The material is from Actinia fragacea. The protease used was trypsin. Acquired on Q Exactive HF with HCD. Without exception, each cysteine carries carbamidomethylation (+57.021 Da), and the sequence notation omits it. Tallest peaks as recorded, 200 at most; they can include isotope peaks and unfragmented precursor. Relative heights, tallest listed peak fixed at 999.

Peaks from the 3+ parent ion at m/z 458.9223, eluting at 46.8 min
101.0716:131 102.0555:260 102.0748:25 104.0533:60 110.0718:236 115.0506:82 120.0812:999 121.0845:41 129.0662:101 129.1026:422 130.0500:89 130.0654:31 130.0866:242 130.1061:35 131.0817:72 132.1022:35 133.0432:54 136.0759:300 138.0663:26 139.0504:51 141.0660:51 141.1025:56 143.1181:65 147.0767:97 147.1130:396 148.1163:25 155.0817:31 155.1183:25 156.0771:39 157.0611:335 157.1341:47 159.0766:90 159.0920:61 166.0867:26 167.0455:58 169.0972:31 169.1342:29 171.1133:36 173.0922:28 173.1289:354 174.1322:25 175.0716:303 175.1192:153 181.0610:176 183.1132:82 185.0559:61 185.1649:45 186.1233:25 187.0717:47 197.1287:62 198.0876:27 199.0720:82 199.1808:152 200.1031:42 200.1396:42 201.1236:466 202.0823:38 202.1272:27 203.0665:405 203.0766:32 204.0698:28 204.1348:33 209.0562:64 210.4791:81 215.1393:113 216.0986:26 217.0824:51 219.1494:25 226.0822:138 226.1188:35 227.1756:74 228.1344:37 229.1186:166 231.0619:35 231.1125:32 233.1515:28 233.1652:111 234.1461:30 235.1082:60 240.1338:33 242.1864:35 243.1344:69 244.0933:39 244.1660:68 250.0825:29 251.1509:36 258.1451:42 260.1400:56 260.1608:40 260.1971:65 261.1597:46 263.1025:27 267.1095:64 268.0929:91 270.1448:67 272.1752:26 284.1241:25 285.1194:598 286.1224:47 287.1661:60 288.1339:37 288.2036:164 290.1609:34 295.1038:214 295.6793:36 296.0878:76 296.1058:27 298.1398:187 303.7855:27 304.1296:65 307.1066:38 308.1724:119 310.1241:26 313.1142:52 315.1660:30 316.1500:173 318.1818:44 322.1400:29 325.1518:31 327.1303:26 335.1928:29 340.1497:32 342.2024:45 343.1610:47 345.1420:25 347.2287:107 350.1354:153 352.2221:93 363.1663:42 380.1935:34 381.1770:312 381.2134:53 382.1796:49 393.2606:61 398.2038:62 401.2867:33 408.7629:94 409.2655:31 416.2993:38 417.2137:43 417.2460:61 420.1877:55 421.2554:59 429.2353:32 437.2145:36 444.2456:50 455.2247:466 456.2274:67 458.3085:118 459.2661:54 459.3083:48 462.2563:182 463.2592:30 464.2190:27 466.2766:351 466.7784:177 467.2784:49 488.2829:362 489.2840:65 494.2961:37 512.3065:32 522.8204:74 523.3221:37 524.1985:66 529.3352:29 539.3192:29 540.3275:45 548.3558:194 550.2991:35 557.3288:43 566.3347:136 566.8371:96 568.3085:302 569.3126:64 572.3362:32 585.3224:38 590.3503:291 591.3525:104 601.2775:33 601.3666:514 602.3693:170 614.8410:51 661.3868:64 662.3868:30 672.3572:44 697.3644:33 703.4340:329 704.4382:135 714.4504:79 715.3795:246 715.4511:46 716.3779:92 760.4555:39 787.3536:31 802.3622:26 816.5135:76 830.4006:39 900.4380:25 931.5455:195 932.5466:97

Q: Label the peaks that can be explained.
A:
147.1130 y1 +K
260.1971 y2 +I
347.2287 y3 +S
462.2563 y4 +D
590.3503 y5 +K
295.6793 y5²⁺
703.4340 y6 +I
352.2221 y6²⁺
816.5135 y7 +I
408.7629 y7²⁺
931.5455 y8 +D
466.2766 y8²⁺
522.8204 y9²⁺ +L
566.3347 y10²⁺ +S
244.0933 b2 +EN
129.1026 y1-H2O
130.0866 y1-NH3
242.1864 y2-H2O
444.2456 y4-H2O
572.3362 y5-H2O
287.1661 y5-NH3²⁺
557.3288 y10-H2O²⁺
614.8410 y11-NH3²⁺
226.0822 b2-H2O
313.1142 b3-H2O
102.0555 a1
216.0986 a2
298.1398 SLD-H2O internal
315.1660 NSL internal
316.1500 SLD internal
342.2024 LDI internal
429.2353 SLDI internal
148.1163 y1 iso1
409.2655 y7²⁺ iso1
463.2592 y4 iso1
466.7784 y8²⁺ iso1
467.2784 y8²⁺ iso2
523.3221 y9²⁺ iso1
566.8371 y10²⁺ iso1
591.3525 y5 iso1
704.4382 y6 iso1
932.5466 y8 iso1

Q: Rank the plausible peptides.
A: ENSLDIIKDSIK - firm

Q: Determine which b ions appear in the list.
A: b2.

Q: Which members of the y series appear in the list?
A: y1, y2, y3, y4, y5, y6, y7, y8, y9 and y10.

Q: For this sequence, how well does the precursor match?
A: The theoretical m/z is 458.9207, which gives an error of +3.5 ppm.

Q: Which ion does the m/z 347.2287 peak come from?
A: The peak at m/z 347.2287 is assigned to y3, which represents the last 3 residues (SIK), charge 1+.